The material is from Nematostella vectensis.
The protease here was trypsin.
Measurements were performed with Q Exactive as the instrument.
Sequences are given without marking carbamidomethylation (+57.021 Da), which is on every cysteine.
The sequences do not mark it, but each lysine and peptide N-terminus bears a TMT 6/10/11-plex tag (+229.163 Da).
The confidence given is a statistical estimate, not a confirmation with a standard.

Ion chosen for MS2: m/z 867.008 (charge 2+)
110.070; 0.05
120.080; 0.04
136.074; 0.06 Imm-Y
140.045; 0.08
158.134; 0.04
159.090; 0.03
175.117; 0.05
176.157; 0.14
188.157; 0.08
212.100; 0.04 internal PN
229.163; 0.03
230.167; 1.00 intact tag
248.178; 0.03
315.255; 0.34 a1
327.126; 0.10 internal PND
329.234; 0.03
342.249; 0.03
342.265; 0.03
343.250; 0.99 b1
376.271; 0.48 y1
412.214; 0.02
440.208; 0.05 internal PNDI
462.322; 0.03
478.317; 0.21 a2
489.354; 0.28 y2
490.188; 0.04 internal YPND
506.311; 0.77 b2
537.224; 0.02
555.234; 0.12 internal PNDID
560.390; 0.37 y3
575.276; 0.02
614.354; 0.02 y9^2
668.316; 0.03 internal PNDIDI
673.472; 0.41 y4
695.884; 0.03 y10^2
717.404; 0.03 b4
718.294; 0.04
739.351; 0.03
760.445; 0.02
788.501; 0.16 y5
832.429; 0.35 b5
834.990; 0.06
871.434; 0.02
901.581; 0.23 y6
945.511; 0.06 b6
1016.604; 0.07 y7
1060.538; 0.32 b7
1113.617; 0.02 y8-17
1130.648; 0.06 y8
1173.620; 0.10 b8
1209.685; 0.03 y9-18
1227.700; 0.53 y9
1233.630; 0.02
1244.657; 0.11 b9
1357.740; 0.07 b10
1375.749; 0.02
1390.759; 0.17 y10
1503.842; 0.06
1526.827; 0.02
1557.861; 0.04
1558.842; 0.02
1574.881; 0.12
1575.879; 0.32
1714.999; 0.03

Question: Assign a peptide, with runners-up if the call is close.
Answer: LYPNDIDIALK (0.99)

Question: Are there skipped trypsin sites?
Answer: The peptide contains none.

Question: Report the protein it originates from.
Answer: Uncharacterized protein (NEMVEDRAFT_v1g84228, A7RKF4), residues 1930 to 1940.